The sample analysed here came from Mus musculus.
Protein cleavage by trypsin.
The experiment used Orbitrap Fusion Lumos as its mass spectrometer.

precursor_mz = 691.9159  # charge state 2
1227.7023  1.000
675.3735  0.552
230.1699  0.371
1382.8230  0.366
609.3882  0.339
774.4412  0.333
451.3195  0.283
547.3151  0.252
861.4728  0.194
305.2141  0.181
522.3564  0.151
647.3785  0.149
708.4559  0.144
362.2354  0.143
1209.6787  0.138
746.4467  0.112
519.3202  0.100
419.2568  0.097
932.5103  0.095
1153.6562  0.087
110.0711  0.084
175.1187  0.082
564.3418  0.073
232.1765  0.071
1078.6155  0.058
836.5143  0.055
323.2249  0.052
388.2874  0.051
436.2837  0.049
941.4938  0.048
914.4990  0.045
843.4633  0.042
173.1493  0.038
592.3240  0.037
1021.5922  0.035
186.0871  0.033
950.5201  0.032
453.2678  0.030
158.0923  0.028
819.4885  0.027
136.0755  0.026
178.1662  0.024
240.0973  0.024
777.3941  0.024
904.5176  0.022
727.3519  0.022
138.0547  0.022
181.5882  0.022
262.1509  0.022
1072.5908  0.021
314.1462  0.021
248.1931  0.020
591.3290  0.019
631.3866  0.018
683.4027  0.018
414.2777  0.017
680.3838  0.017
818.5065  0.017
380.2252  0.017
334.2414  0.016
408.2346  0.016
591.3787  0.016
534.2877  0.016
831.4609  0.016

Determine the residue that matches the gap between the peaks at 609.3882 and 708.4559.
The gap amounts to 99.0677; the matching residue is valine (V) at residue mass 99.0684.

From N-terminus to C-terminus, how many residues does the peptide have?
8 residues long.

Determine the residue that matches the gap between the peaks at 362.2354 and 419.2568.
They sit 57.0214 apart, and that matches glycine (G) (residue mass 57.0215).

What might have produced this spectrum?
* (tmtpro)-GGQQVSAK(tmtpro) (firm)

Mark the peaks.
158.0923 = int GQ-CO, 186.0871 = int GQ, 305.2141 = intact tag, 314.1462 = int GQQ, 334.2414 = a(1), 362.2354 = b(1), 419.2568 = b(2), 451.3195 = y(1), 519.3202 = a(3), 522.3564 = y(2), 547.3151 = b(3), 591.3787 = y(3)-H2O, 609.3882 = y(3), 647.3785 = a(4), 675.3735 = b(4), 683.4027 = precursor-NH3 2+, 708.4559 = y(4), 746.4467 = a(5), 774.4412 = b(5), 818.5065 = y(5)-H2O, 819.4885 = y(5)-NH3, 836.5143 = y(5), 843.4633 = b(6)-H2O, 861.4728 = b(6), 904.5176 = a(7), 914.4990 = b(7)-H2O, 932.5103 = b(7), 1021.5922 = y(7), 1382.8230 = precursor

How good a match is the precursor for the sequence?
m/z calculated: 691.9160. Resulting error: -0.2 ppm.

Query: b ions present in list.
b1, b2, b3, b4, b5, b6 and b7.

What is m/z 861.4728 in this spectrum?
mz=861.4728; ion=b(6); description=the first 6 residues (GGQQVS), charge 1+